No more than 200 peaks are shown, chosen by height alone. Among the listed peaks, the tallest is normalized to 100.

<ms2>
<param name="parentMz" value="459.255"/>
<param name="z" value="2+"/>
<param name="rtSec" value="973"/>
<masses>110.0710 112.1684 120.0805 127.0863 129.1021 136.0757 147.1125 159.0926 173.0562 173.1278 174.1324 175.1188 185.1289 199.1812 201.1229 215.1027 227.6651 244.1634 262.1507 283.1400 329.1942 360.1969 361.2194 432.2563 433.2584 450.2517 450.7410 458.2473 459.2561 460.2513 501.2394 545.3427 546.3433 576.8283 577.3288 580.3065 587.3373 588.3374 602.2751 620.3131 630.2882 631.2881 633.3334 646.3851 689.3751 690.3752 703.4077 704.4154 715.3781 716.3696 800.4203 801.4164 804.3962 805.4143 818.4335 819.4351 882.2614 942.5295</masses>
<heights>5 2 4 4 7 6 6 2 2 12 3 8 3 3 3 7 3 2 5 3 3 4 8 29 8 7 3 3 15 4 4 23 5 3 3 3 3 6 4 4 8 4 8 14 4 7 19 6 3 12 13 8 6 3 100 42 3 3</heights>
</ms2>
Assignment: VEGSLAVSR (confidence 99%)
Modified residues: none
Calculated monoisotopic mass: 916.4978 Da
Share of listed intensity explained: 56%
Bond coverage: 6 of 8
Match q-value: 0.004
Precursor neutral mass: 916.495 Da
Stretches of unproven order: E2-S4
What each peak is:
mz,ion
175.1188,y1
185.1289,internal LA
201.1229,a2
262.1507,y2
361.2194,y3
432.2563,y4
433.2584,y4 13C
450.2517,precursor-H2O^2+
450.7410,precursor-NH3^2+
459.2561,precursor^2+
545.3427,y5
546.3433,y5 13C
800.4203,y8-H2O
801.4164,y8-H2O 13C
818.4335,y8
819.4351,y8 13C

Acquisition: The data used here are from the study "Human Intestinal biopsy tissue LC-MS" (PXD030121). Organism: Homo sapiens. Conditions of this sample: material: colon biopsy tissue; clinical group: severe ulcerative colitis; treatment: none (no infliximab history). enzyme=trypsin. Instrument used: Orbitrap Exploris 480. Fragmentation used: HCD.